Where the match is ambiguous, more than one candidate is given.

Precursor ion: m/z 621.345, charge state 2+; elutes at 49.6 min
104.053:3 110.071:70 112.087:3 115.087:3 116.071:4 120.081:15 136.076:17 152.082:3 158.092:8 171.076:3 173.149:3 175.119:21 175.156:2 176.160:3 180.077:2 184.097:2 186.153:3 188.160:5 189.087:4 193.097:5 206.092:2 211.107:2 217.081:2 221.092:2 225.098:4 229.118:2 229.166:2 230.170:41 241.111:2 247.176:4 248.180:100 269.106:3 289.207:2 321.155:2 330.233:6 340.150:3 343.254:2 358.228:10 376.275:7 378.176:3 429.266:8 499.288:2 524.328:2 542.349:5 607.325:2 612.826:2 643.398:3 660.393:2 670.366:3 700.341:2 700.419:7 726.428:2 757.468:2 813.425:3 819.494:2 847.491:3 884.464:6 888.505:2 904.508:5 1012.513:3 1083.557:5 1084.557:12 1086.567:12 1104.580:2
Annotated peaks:
m/z 112.09: imm(R-NH3)
m/z 120.08: imm(F)
m/z 136.08: imm(Y)
m/z 158.09: y1-NH3
m/z 175.12: y1
m/z 230.17: intact tag
m/z 321.16: y2-NH3
m/z 330.23: a1
m/z 358.23: b1
m/z 378.18: y3-NH3
m/z 429.27: b2
m/z 542.35: b3
m/z 612.83: precursor-NH3++
m/z 643.40: b4
m/z 700.34: y6
m/z 700.42: b5
m/z 813.43: y7
m/z 819.49: a6
m/z 847.49: b6
m/z 884.46: y8
m/z 904.51: b7
Peptide candidates:
  [TMT6plex]-QALTGFGYR, probability 0.99
PTMs: a TMT 6/10/11-plex tag on the N-terminus
Molecular formula: C54[13C]4H89N14[15N]O15
Monoisotopic mass: 1240.6767 Da
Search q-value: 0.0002
From protein: Programmed cell death protein 6 (PDCD6, A0A669D4U7)
Position in protein: 111-119
Neutral mass: 1240.675 Da
Order not fixed by the main ion series: none

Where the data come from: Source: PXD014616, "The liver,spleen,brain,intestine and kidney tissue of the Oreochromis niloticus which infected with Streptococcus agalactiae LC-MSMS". Taxon: Oreochromis niloticus niloticus. Experimental condition: fraction: 10. The digest was prepared with trypsin. Data were collected with HCD fragmentation on Q Exactive.